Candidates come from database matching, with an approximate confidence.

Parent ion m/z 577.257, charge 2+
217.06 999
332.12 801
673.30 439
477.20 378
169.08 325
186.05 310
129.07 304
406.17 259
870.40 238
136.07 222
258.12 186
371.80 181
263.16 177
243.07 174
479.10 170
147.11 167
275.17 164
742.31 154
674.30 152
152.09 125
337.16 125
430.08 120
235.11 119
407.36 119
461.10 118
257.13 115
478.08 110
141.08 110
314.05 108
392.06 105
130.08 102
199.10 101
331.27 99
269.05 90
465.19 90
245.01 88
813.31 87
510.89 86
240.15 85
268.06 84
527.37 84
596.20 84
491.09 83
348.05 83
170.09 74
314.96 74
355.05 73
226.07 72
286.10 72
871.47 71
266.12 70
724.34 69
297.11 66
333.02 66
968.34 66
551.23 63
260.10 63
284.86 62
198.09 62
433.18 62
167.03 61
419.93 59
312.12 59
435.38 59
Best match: GQGAS[+79.9663]PVAMQK
Estimated probability: 99%
Lower-ranked matches: none close
Calculated mass: 1152.4999 Da
Cleavages seen: 8 of 10
Taxon: Mus musculus
Observed mass: 1152.499 Da
Residues the ladder does not order: G1-Q2, P6-V7
Fragment assignments:
mz,ion
147.11,y1 +K
275.17,y2 +Q
406.17,y3 +M
477.20,y4 +A
673.30,y6 +PV
337.16,y6^2+
968.34,y9 +GAS[+79.9663]
186.05,b2 +GQ
243.07,b3 +G
314.05,b4 +A
129.07,y1-18
257.13,y2-18
258.12,y2-17
742.31,y7-98
371.80,y7-98^2+
813.31,y8-98
870.40,y9-98
169.08,b2-17
226.07,b3-17
297.11,b4-17
286.10,a4
478.08,y4 M+1
674.30,y6 M+1
871.47,y9-98 M+1

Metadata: This sample is of Mus musculus origin. Sample details: material: endothelial cells; extract: phosphopeptide enrichment, TiO2. Analysis was carried out on Orbitrap Fusion Lumos. Fragment m/z values are accurate only to about 0.5.